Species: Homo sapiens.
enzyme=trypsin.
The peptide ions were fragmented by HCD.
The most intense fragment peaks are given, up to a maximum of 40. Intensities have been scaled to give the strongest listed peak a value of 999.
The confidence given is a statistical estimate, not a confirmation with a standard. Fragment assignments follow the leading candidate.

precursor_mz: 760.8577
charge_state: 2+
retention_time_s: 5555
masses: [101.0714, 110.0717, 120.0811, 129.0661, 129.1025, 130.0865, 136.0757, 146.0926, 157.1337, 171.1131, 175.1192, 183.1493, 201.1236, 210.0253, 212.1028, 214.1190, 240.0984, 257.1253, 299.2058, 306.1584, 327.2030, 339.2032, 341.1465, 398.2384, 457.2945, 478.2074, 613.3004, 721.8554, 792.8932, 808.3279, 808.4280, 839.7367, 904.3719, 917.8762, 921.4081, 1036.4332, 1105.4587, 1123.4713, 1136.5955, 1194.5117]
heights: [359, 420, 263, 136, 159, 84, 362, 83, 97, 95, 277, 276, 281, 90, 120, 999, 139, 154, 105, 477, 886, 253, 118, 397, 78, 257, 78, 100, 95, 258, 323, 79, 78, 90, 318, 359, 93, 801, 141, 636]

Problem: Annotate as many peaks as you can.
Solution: 175.1192 y1, 306.1584 y2, 478.2074 y4, 808.3279 y7, 921.4081 y8, 1036.4332 y9, 1123.4713 y10, 1194.5117 y11, 214.1190 b2, 327.2030 b3, 398.2384 b4, 904.3719 y8-NH3, 1105.4587 y10-H2O, 299.2058 a3

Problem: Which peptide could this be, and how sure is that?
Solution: [+43.0058]-GLLASDLNTDGDMR
Confidence: firm, 99%
Other contenders: n/a

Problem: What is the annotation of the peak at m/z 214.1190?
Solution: m/z 214.1190: b2, the first 2 residues (GL), charge 1+.

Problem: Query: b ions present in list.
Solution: b2, b3 and b4.

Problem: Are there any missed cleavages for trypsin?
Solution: No missed sites.

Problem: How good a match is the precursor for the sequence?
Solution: By calculation the m/z is 760.8541, which means an error of +4.7 ppm.